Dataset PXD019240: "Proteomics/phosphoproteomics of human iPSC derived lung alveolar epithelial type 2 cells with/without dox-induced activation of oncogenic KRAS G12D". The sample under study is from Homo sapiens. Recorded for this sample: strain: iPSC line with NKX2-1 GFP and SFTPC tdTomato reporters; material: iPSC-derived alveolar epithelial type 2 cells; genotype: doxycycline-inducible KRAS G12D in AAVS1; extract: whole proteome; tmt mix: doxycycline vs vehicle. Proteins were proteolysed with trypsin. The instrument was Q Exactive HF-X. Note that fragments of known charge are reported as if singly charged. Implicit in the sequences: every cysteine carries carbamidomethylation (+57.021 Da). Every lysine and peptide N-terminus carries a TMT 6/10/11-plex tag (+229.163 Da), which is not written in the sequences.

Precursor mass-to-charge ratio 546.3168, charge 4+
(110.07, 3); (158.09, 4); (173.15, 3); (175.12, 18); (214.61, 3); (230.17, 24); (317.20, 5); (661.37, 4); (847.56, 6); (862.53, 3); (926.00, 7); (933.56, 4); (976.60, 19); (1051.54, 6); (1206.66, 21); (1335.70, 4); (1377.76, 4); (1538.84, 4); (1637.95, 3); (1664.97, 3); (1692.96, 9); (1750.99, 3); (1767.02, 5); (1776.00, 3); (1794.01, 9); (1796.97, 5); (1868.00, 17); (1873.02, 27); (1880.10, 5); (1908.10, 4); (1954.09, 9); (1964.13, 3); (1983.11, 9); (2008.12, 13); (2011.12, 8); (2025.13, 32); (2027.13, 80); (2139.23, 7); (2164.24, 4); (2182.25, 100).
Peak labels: 158.09 (y1-NH3) | 175.12 (y1) | 230.17 (intact tag) | 317.20 (b1) | 847.56 (y5) | 862.53 (b4) | 933.56 (b5) | 976.60 (y6) | 1206.66 (b8) | 1335.70 (b9) | 1377.76 (y11) | 1664.97 (a10) | 1692.96 (b10) | 1776.00 (b11-H2O) | 1794.01 (b11) | 2182.25 (precursor)
Peptide: SMKGAGTDEKTLTR, 0.99
Elemental formula: C84[13C]12H167N22[15N]3O29S
Theoretical neutral mass: 2181.2396 Da
Share of listed intensity explained: 47%
Protein's organism: Homo sapiens
Neutral mass: 2181.238 Da
Order not fixed by the main ion series: M2-K3, G6-D8, L12-T13